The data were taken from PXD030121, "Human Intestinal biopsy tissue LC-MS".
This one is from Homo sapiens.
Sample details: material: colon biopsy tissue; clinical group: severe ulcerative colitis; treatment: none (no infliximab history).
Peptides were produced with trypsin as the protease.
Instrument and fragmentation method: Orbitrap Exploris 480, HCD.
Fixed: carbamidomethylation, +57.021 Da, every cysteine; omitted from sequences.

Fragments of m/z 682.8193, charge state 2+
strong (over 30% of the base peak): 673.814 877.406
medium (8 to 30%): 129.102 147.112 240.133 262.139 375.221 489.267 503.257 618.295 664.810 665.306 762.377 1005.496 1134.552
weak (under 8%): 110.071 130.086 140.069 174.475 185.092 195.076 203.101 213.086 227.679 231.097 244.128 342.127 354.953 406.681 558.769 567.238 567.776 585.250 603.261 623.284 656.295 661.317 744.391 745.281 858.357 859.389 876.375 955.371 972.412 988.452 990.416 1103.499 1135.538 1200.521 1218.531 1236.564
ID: ETEKDCLNLDK, 0.99
Modified residues: only the fixed ones | Elemental formula: C55H93N15O23S | Precursor mass error: -3.6 ppm | Matched intensity: 82% | Bond coverage: 9 of 10 | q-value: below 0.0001 | Source protein: Receptor-type tyrosine-protein phosphatase C (PTPRC, P08575) | Organism: Homo sapiens | Residues whose order the peaks leave open: C6-L7
Ion assignments: 129.102 [y1-H2O+], 130.086 [y1-NH3+], 147.112 [y1+], 203.101 [a2+], 213.086 [b2-H2O+], 231.097 [b2+], 244.128 [y2-H2O+], 262.139 [y2+], 342.127 [b3-H2O+], 375.221 [y3+], 489.267 [y4+], 503.257 [y8++], 558.769 [y9-H2O++], 567.776 [y9++], 585.250 [b5-H2O+], 603.261 [b5+], 618.295 [y10++], 673.814 [parent-H2O++], 745.281 [b6-H2O+], 762.377 [y6+], 858.357 [b7-H2O+], 859.389 [y7-H2O+], 876.375 [b7+], 877.406 [y7+], 972.412 [b8-H2O+], 990.416 [b8+], 1005.496 [y8+], 1103.499 [b9+], 1134.552 [y9+], 1200.521 [b10-H2O+], 1218.531 [b10+]